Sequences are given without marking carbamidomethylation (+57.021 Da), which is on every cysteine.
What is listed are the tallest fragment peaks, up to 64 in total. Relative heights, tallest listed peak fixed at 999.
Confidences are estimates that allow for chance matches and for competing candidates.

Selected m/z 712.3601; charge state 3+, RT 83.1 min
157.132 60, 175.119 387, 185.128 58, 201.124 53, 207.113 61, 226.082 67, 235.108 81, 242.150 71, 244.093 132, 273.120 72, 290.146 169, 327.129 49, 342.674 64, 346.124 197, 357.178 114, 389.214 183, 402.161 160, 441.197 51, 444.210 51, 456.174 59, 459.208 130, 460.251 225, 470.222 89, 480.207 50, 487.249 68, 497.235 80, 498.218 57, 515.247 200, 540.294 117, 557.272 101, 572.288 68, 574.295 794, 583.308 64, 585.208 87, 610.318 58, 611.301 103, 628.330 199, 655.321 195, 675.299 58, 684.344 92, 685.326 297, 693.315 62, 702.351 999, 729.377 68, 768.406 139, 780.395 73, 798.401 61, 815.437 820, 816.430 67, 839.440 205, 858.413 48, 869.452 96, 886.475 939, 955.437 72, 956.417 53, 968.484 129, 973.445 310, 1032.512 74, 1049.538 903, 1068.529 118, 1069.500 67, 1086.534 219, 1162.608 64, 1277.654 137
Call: ASNELLTEDIYALQNAVDR
Estimated probability: 99%
Chemical formula: C91H147N25O34; Source protein: Uncharacterized protein (SMACR_00385, A0A8S8ZJE9); Residues: 79-97; Protein's organism: Sordaria macrospora; Neutral mass: 2134.058 Da; Order not shown by the fragments: S2-N3
Matched peaks:
int AL-CO: 157.132
y1: 175.119
int AL: 185.128
int YA-CO: 207.113
int NE-H2O: 226.082
int YA: 235.108
int LQ: 242.150
int NE: 244.093
b3: 273.120
y2: 290.146
y6-H2O 2+: 342.674
int TED: 346.124
int NEL: 357.178
y3: 389.214
b4: 402.161
int SNEL: 444.210
int LTED: 459.208
y4: 460.251
a5: 487.249
b5-H2O: 497.235
b5-NH3: 498.218
b5: 515.247
y5-NH3: 557.272
y5: 574.295
b6-H2O: 610.318
b6-NH3: 611.301
b6: 628.330
y6-H2O: 684.344
y6-NH3: 685.326
y6: 702.351
b7: 729.377
y7: 815.437
b8: 858.413
y8-NH3: 869.452
y8: 886.475
b9-H2O: 955.437
b9-NH3: 956.417
b9: 973.445
y18 2+: 1032.512
y9: 1049.538
b10-H2O: 1068.529
b10-NH3: 1069.500
b10: 1086.534
y11: 1277.654

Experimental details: Species of origin: Sordaria macrospora. Sample conditions: strain: R19027 (wild type); genotype: wild type; genome: PRJNA391581; material: mycelium; time: 7 days; medium: BMM liquid medium; method: trypsin digestion, pH 8. Digested with trypsin.